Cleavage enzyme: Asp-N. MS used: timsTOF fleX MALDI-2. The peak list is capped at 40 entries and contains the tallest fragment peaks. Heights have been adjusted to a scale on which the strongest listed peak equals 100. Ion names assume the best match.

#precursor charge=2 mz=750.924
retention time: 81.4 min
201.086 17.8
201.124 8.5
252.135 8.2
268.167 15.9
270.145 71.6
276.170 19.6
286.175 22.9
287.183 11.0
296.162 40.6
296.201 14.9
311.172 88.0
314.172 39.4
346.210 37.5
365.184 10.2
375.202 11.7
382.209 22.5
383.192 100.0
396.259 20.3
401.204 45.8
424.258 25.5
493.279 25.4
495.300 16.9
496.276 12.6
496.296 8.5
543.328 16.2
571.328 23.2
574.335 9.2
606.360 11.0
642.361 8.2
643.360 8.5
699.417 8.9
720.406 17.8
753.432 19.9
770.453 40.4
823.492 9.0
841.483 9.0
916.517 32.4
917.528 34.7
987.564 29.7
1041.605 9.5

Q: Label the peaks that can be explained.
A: 383.192 -> b4-H2O, 311.172 -> internal PVN, 401.204 -> b4, 296.162 -> b3-H2O, 314.172 -> b3, 346.210 -> y4, 917.528 -> y9 isotope, 916.517 -> y9, 987.564 -> y10, 424.258 -> internal PVNI, 493.279 -> y5, 571.328 -> internal PVNIF, 286.175 -> a3, 382.209 -> internal APVN, 276.170 -> internal FK, 201.086 -> b2, 720.406 -> y7, 268.167 -> internal APV, 496.276 -> b5-H2O, 375.202 -> internal NIF, 606.360 -> y6, 699.417 -> internal PVNIFK, 201.124 -> internal SL

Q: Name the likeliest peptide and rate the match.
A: {"[Acetyl]-ASLSLAPVNIFKAGA": "high"}

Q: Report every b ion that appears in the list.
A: b2, b3 and b4.